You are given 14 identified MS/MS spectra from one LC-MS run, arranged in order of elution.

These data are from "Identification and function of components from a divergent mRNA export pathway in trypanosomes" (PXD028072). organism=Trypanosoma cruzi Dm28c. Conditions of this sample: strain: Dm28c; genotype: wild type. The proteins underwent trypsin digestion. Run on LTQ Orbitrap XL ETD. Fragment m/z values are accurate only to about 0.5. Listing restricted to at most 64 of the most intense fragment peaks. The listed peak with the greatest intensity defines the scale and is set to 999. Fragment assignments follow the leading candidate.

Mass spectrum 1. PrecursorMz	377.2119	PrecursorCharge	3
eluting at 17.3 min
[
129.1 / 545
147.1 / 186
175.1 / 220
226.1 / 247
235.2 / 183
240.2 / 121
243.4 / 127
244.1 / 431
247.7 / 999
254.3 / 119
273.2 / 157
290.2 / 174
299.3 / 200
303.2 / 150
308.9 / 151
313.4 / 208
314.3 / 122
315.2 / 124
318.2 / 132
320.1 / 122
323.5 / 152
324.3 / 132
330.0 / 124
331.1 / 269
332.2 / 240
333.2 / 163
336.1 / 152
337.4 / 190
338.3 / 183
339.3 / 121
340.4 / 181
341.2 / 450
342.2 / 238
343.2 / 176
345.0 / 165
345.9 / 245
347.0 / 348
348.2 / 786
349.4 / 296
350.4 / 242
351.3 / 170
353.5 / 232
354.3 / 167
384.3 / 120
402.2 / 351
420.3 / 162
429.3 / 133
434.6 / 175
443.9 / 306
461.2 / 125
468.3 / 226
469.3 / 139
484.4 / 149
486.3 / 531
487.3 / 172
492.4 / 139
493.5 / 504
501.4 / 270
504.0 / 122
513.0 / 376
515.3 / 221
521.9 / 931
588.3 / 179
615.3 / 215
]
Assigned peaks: y1 147.1 | y2 244.1 | y4 486.3 | y5 615.3 | y7²⁺ 429.3 | y8²⁺ 493.5 | y9²⁺ 521.9 | y9³⁺ 348.2 | b3 273.2 | b4 402.2 | b5 515.3 | b8²⁺ 443.9 | b9²⁺ 492.4 | y1-H2O 129.1 | y2-H2O 226.1 | y4-H2O 468.3 | y4 13C 487.3
ID: SGKELEKNPK - 99%
Modified residues: none | Chemical formula: C48H84N14O17 | Backbone bonds with an ion: 8 of 9 | Order not fixed by the main ion series: K7-N8

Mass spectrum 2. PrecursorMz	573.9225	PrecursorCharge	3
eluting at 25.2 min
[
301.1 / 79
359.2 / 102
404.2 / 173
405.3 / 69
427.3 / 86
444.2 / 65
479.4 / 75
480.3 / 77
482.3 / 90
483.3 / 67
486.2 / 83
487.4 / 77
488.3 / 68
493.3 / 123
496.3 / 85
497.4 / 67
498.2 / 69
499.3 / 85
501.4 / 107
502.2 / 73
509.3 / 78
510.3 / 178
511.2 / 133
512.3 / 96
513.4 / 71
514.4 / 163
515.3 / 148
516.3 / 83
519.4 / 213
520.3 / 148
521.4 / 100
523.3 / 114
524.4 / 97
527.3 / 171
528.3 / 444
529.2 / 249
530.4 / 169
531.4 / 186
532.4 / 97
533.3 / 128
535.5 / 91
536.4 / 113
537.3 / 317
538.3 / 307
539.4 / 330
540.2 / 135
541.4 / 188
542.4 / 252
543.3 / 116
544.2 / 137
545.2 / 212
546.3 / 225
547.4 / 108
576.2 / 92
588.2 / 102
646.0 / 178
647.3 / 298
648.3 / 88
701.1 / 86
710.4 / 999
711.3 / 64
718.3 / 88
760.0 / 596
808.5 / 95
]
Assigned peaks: y3 404.2 | y4 519.4 | y5 576.2 | y6 647.3 | y7 718.3 | y11²⁺ 588.2 | y12²⁺ 646.0 | y13²⁺ 710.4 | y14²⁺ 760.0 | b3 301.1 | b5 545.2 | b10²⁺ 537.3 | b10-H2O²⁺ or b5-NH3 528.3 | y6 13C 648.3
ID: NSVEDDRDAAAGDTQR - 99%
Modified residues: none | Chemical formula: C65H106N24O31 | Backbone bonds with an ion: 9 of 15 | Order not fixed by the main ion series: N1-S2, D6-A9, T14-R16

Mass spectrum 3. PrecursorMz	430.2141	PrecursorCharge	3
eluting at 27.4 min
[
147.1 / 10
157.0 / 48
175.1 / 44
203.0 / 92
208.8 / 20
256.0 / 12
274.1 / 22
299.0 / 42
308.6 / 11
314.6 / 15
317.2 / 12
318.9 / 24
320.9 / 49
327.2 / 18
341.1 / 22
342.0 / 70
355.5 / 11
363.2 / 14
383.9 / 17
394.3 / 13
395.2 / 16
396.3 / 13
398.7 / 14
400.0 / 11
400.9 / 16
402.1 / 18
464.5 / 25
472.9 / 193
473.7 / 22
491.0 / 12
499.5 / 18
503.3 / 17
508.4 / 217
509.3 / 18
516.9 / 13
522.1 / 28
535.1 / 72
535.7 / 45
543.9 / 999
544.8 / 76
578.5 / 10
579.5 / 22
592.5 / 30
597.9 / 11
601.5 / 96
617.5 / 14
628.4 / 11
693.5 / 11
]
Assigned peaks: y5 579.5 | y8²⁺ 472.9 | y9²⁺ 508.4 | y10²⁺ 543.9 | y11²⁺ 601.5 | b2 203.0 | b3 274.1 | a2 175.1
ID: SDAANHNGLYVK - 99%
Modified residues: none | Chemical formula: C55H85N17O19 | Backbone bonds with an ion: 5 of 11 | Order not fixed by the main ion series: N5-N7, G8-K12

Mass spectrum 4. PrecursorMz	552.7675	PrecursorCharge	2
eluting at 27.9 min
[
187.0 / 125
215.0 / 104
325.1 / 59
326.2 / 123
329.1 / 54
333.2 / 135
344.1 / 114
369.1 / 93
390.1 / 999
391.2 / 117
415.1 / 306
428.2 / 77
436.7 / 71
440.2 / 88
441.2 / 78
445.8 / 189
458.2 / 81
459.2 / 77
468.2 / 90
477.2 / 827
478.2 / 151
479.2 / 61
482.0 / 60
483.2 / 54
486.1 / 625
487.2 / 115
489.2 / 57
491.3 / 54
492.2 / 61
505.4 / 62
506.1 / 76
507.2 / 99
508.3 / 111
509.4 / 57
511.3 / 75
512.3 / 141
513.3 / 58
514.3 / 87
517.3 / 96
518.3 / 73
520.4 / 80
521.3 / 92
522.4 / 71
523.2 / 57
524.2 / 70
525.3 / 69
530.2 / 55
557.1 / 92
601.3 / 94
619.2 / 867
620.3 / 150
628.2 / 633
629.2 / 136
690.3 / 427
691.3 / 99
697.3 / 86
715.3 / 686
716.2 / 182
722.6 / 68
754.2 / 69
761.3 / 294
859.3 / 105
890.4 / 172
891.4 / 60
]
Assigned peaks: y3 333.2 | y4 390.1 | y5 477.2 | y7 619.2 | y8 690.3 | y9 761.3 | y10 890.4 | y10²⁺ 445.8 | b2 215.0 | b3 344.1 | b4 415.1 | b5 486.1 | b6 557.1 | b7 628.2 | b8 715.3 | b10 859.3 | y6-H2O 530.2 | y7-H2O 601.3 | b5-H2O 468.2 | b8-H2O 697.3 | b9-H2O 754.2 | a2 187.0 | a5 458.2 | y4 13C 391.2 | y5 13C 478.2 | b5 13C 487.2 | y7 13C 620.3 | b7 13C 629.2 | y8 13C 691.3 | b8 13C 716.2 | y10 13C 891.4
ID: DVEAAAASGSAR - 99%
Modified residues: none | Chemical formula: C43H73N15O19 | Backbone bonds with an ion: 9 of 11 | Order not fixed by the main ion series: D1-V2, A11-R12

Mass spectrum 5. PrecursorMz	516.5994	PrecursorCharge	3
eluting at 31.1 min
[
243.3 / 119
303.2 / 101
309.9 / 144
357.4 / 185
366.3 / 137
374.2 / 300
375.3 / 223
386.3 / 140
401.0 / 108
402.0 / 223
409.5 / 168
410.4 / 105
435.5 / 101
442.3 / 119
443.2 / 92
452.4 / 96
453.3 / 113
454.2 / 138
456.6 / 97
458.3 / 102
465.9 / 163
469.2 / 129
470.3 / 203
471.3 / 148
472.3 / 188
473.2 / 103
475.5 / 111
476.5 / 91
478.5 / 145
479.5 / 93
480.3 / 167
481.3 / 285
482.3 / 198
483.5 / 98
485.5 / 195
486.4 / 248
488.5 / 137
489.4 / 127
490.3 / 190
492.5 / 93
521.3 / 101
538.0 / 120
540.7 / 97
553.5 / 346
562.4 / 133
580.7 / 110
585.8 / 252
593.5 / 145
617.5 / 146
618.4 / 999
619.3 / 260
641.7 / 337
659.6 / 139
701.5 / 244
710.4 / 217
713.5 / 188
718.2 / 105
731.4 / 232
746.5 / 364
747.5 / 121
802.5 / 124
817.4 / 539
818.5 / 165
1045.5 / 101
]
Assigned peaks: y2 303.2 | y3 374.2 | y5 618.4 | y6 731.4 | y6²⁺ 366.3 | y7 802.5 | y7²⁺ 402.0 | b6 746.5 | b7 817.4 | b7²⁺ 409.5 | b8²⁺ 465.9 | b9 1045.5 | b12²⁺ 701.5 | b4-NH3 469.2 | y5 13C 619.3 | b6 13C 747.5 | b7 13C 818.5
ID: VRETMEALDEARK - 99%
Modified residues: none | Chemical formula: C63H110N20O23S | Backbone bonds with an ion: 7 of 12 | Order not fixed by the main ion series: V1-E6

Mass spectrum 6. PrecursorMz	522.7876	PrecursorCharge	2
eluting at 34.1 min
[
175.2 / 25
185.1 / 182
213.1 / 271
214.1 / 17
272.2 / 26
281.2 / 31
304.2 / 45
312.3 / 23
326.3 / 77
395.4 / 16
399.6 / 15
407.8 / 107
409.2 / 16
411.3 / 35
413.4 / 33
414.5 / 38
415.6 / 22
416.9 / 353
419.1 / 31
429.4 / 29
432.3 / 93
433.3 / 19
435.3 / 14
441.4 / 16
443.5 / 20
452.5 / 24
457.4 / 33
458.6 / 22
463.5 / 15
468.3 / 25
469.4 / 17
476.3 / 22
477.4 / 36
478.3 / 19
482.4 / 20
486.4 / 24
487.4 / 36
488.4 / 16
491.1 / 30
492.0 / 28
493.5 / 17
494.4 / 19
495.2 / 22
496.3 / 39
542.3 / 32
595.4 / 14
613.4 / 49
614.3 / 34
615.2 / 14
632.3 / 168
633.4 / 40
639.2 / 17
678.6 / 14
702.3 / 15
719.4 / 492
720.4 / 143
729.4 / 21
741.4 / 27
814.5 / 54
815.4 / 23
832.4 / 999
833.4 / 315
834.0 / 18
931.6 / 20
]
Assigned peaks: y1 175.2 | y2 304.2 | y3 432.3 | y5 632.3 | y6 719.4 | y7 832.4 | y7²⁺ 416.9 | y8 931.6 | b2 213.1 | b3 326.3 | b4 413.4 | b5 542.3 | b6 613.4 | b7 741.4 | y7-H2O 814.5 | y7-H2O²⁺ 407.8 | a2 185.1 | y3 13C 433.3 | y5 13C 633.4 | y6 13C 720.4 | y7 13C 833.4
ID: IVLSEAQER - 99%
Modified residues: none | Chemical formula: C44H77N13O16 | Backbone bonds with an ion: 8 of 8 | Order not fixed by the main ion series: none

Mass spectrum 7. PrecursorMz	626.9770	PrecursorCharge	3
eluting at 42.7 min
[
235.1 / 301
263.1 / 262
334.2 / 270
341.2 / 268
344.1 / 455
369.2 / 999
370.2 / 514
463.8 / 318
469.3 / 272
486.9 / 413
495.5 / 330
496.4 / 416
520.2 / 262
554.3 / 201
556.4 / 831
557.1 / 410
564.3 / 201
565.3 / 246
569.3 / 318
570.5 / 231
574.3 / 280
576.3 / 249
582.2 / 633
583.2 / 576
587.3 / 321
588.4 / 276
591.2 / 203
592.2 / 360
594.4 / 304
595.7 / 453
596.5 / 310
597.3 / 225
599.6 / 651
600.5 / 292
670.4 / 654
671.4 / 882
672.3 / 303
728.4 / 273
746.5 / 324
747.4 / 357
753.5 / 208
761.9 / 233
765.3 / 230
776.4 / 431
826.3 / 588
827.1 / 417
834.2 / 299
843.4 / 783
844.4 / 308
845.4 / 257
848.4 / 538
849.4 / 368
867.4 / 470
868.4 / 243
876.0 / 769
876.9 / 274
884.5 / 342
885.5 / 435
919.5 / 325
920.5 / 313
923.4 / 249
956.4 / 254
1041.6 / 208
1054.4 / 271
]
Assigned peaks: y4 469.3 | y6 728.4 | y7 843.4 | y8 956.4 | y12²⁺ 761.9 | y13²⁺ 826.3 | y14²⁺ 876.0 | b4 520.2 | b6 776.4 | b7 923.4 | b9²⁺ 576.3 | y7 13C 844.4
ID: KVEYQQFLDVC(+57.02)GQHK - 99%
Modified residues: carbamidomethylation on C11 | Chemical formula: C83H127N23O25S | Backbone bonds with an ion: 9 of 14 | Order not fixed by the main ion series: V10-C11, G12-K15

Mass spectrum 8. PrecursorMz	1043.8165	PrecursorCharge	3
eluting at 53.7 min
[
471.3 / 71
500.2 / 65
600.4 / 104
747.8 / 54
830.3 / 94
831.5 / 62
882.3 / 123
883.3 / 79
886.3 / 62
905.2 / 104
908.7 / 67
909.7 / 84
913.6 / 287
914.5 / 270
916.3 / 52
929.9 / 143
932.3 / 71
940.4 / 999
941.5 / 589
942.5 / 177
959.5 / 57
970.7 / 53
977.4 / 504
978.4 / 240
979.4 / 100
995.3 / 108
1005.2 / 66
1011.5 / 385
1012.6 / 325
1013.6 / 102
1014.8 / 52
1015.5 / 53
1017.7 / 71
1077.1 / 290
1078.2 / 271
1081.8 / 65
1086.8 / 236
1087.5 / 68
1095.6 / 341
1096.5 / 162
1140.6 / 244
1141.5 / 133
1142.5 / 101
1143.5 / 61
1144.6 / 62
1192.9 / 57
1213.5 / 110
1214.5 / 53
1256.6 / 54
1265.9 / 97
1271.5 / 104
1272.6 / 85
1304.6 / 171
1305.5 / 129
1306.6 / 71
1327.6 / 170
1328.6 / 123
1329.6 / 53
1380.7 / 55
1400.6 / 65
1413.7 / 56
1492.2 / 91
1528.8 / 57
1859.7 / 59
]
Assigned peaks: y6 600.4 | y9 940.4 | y10 1011.5 | y11 1140.6 | y12 1271.5 | y13 1400.6 | y17²⁺ 913.6 | y20²⁺ 1077.1 | b7 830.3 | b8 977.4 | b11 1304.6 | b16²⁺ 929.9 | b17²⁺ 995.3 | b19²⁺ 1095.6 | b22²⁺ 1265.9 | b27²⁺ 1492.2 | b22-H2O²⁺ 1256.6 | y9 13C 941.5 | b8 13C 978.4 | y11 13C 1141.5 | y12 13C 1272.6 | b11 13C 1305.5
ID: YAEEHSLFPTEPQEAEMEAPNEPLTAAK - 90%
Modified residues: none | Chemical formula: C137H205N33O49S | Backbone bonds with an ion: 10 of 27 | Order not fixed by the main ion series: Y1-L7, P9-E11, P12-A15, P20-E22, P23-A27

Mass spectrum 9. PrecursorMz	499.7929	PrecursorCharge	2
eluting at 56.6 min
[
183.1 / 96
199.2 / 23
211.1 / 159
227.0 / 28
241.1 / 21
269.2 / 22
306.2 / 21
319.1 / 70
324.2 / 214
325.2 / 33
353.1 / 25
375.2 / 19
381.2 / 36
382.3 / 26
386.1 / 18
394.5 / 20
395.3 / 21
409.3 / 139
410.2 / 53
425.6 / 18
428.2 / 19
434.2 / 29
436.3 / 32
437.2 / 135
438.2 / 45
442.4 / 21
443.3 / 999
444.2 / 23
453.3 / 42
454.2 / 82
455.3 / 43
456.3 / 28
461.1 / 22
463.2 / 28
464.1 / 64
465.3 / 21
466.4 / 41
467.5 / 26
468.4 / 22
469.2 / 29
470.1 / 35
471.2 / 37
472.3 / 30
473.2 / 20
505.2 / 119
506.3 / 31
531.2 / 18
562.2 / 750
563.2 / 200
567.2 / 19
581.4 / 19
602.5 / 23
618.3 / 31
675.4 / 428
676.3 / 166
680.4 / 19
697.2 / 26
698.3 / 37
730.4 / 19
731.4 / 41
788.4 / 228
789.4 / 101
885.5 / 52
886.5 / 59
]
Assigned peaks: y3 319.1 | y4 505.2 | y5 562.2 | y6 675.4 | y7 788.4 | y8 885.5 | y8²⁺ 443.3 | b2 211.1 | b3 324.2 | b4 437.2 | b6 680.4 | b3-H2O 306.2 | a2 183.1 | a4 409.3 | b4 13C 438.2 | y4 13C 506.3 | y5 13C 563.2 | y6 13C 676.3 | y7 13C 789.4
ID: LPLIGWGSR - 99%
Modified residues: none | Chemical formula: C47H75N13O11 | Backbone bonds with an ion: 6 of 8 | Order not fixed by the main ion series: G7-R9

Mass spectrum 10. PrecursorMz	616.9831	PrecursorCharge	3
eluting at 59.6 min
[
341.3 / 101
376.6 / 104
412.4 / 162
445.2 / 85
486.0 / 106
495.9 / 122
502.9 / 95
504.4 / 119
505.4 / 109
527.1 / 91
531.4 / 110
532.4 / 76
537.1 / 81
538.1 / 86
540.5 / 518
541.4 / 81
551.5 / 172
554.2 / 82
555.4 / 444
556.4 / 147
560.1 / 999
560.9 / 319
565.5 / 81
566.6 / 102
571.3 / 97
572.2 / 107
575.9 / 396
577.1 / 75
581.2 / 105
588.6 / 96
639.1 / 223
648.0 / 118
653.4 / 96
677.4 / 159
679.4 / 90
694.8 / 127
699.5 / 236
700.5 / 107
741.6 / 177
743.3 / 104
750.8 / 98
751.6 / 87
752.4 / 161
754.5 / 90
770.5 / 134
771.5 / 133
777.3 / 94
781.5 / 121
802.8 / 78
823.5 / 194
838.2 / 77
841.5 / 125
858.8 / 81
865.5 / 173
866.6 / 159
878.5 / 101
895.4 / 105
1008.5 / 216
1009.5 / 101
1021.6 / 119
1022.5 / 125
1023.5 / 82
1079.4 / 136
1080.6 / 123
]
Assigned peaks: y5 555.4 | y7 699.5 | y8 770.5 | y9 841.5 | b6 679.4 | b8 895.4 | b9 1008.5 | b10 1079.4 | b10²⁺ 540.5 | b11²⁺ 575.9 | b13²⁺ 648.0 | b16²⁺ 781.5 | b17²⁺ 838.2 | y8-H2O 752.4 | y5 13C 556.4 | y7 13C 700.5 | b9 13C 1009.5
ID: YGESLEDTIAASGPAVLR - 90%
Modified residues: none | Chemical formula: C80H129N21O29 | Backbone bonds with an ion: 8 of 17 | Order not fixed by the main ion series: Y1-E6, D7-T8, S12-G13, P14-V16

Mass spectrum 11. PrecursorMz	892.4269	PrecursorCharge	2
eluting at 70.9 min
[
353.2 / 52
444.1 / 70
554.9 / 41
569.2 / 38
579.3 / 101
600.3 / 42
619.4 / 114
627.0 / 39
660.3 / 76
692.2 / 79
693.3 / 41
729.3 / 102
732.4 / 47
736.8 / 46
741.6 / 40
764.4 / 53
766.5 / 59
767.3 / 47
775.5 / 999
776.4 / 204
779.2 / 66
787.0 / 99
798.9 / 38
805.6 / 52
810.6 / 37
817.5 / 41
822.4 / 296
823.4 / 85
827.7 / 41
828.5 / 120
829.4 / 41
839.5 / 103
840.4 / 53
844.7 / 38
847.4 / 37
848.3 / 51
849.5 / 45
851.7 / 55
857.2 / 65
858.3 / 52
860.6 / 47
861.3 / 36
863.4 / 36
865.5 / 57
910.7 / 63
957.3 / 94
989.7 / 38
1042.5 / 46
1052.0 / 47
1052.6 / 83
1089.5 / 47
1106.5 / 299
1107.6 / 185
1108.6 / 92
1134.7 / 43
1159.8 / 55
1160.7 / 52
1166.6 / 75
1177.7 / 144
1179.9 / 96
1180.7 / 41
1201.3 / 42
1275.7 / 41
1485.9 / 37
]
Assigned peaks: y6 692.2 | y7 839.5 | y8 910.7 | y10 1106.5 | y11 1177.7 | y7-NH3 822.4 | y11-H2O 1159.8 | b6-H2O 660.3 | y5 or a5 579.3 | b7 or y14²⁺ 775.5 | y6 13C 693.3 | y7-NH3 13C 823.4 | y7 13C 840.4 | y10 13C 1107.6
ID: SFPDC(+57.02)APVAFIFGEAR - 90%
Modified residues: carbamidomethylation on C5 | Chemical formula: C82H118N20O23S | Backbone bonds with an ion: 5 of 15 | Order not fixed by the main ion series: S1-C5, P7-V8, I11-R16

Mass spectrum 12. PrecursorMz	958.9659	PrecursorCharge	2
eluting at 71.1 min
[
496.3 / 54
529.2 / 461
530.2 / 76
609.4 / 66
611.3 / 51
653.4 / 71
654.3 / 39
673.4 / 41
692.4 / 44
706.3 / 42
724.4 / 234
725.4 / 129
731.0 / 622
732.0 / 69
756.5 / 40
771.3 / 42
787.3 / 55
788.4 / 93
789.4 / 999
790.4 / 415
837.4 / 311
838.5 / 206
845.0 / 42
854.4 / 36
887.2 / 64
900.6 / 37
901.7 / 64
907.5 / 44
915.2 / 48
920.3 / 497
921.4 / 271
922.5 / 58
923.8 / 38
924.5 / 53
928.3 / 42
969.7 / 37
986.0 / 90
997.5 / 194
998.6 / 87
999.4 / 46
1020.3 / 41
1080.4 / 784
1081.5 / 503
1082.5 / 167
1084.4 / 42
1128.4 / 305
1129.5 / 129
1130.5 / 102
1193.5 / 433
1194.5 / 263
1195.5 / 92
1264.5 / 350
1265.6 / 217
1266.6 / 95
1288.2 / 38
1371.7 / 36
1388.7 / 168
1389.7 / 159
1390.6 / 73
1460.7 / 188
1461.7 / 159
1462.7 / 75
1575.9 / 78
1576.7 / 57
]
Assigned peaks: y5 529.2 | y6 692.4 | y7 789.4 | y8 920.3 | y9 1080.4 | y10 1193.5 | y11 1264.5 | y13 1460.7 | y13²⁺ 731.0 | y14²⁺ 788.4 | y15²⁺ 845.0 | b6 653.4 | b7 724.4 | b8 837.4 | b9 997.5 | b10 1128.4 | b12 1388.7 | y7-H2O 771.3 | b7-H2O 706.3 | y5 13C 530.2 | b6 13C 654.3 | b7 13C 725.4 | y7 13C 790.4 | b8 13C 838.5 | y8 13C 921.4 | b9 13C 998.6 | y9 13C 1081.5 | b10 13C 1129.5 | y10 13C 1194.5 | y11 13C 1265.6 | b12 13C 1389.7 | y13 13C 1461.7
ID: DLLDPVALC(+57.02)MPYPGAER - 99%
Modified residues: carbamidomethylation on C9 | Chemical formula: C84H133N21O26S2 | Backbone bonds with an ion: 10 of 16 | Order not fixed by the main ion series: D1-L2, P5-V6, P13-R17

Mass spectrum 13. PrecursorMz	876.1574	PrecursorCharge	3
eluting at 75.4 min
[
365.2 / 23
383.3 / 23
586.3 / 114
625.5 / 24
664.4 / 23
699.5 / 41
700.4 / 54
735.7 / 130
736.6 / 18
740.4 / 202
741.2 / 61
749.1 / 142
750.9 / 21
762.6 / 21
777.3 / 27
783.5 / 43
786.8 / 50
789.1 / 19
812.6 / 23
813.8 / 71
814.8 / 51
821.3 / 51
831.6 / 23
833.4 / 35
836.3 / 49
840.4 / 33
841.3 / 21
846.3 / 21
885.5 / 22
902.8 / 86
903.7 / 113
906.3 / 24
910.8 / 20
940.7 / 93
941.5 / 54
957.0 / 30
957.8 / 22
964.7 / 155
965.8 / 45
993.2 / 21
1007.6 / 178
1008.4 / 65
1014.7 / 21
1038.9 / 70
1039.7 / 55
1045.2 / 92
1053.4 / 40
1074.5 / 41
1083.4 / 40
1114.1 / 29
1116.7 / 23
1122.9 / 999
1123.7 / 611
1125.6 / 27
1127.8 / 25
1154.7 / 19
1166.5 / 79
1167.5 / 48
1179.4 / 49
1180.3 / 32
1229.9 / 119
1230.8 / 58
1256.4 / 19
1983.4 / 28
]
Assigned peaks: y6 700.4 | y17²⁺ 957.0 | y20²⁺ 1122.9 | y20³⁺ 749.1 | y21²⁺ 1179.4 | y22²⁺ 1229.9 | b4 383.3 | y5-NH3 586.3 | b4-H2O 365.2
ID: APTLPAYTDELLLEASKLPLTLEK - 90%
Modified residues: none | Chemical formula: C121H200N26O38 | Backbone bonds with an ion: 5 of 23 | Order not fixed by the main ion series: A1-P2, P5-Y7, T8-L18, P19-K24

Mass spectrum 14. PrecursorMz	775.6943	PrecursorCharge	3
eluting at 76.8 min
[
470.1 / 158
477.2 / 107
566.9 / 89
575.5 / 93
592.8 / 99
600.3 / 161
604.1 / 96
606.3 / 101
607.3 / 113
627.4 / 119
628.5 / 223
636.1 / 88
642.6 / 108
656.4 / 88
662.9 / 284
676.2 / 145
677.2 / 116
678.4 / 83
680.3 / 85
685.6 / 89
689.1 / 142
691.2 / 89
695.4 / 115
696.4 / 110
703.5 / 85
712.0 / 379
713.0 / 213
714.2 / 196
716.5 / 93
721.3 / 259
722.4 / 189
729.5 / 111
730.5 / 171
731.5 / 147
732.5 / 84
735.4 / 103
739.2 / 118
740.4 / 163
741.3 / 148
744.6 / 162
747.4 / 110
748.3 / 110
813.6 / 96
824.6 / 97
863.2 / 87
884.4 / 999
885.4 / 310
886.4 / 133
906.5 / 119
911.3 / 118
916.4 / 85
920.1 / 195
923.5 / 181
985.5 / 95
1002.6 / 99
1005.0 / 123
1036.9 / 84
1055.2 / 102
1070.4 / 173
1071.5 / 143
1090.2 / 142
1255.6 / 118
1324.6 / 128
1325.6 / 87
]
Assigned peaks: y4 477.2 | y5 606.3 | y6 721.3 | y7 884.4 | y9 1070.4 | y16²⁺ 920.1 | b5 600.3 | b10²⁺ 592.8 | b11 1255.6 | b11²⁺ 628.5 | b17²⁺ 1005.0 | b19²⁺ 1090.2 | b4-NH3 470.1 | b12-H2O 1324.6 | y7 13C 885.4 | b12-H2O 13C 1325.6
ID: DNWALNVEELASVYDEC(+57.02)VAK - 99%
Modified residues: carbamidomethylation on C17 | Chemical formula: C101H153N25O36S | Backbone bonds with an ion: 10 of 19 | Order not fixed by the main ion series: D1-A4, N6-L10, S12-V13, V18-A19